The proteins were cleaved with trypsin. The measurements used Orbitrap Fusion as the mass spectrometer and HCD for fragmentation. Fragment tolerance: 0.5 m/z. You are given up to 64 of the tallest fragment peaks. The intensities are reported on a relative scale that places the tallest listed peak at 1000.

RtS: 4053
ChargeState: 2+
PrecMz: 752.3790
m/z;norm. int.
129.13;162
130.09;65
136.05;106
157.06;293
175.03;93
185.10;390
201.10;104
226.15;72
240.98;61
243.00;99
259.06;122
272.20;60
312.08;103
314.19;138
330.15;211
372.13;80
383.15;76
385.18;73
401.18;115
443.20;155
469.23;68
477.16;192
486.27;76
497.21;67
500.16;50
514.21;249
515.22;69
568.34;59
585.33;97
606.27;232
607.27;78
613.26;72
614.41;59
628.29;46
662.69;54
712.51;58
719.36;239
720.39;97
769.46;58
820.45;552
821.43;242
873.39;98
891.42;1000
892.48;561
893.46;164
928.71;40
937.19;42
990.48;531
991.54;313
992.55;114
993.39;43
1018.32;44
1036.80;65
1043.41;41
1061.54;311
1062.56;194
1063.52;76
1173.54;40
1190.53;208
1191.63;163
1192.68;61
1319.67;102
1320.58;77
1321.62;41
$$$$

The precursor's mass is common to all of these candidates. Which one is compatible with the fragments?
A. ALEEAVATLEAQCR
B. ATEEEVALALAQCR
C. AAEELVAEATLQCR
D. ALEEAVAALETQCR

ALEEAVATLEAQCR, option A. Matched b and y ions by option: 15 for A, 2 for B, 8 for C and 12 for D.

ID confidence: high, 99%
Identified fragments: y8 at 891.42 | y8 13C at 892.48 | y7 at 820.45 | y9 at 990.48 | b2 at 185.10 | y9 13C at 991.54 | y10 at 1061.54 | y1-H2O or a2 at 157.06 | b5 at 514.21 | y7 13C at 821.43 | y6 at 719.36 | y5 at 606.27 | y11 at 1190.53 | y10 13C at 1062.56 | y4 at 477.16 | y11 13C at 1191.63 | b4 at 443.20 | b3 at 314.19 | y12 at 1319.67 | y8-H2O at 873.39 | y6 13C at 720.39 | a6 at 585.33 | y1 at 175.03 | y5 13C at 607.27 | y12 13C at 1320.58 | a5 at 486.27 | b6 at 613.26 | b5 13C at 515.22 | b5-NH3 at 497.21 | y11-NH3 at 1173.54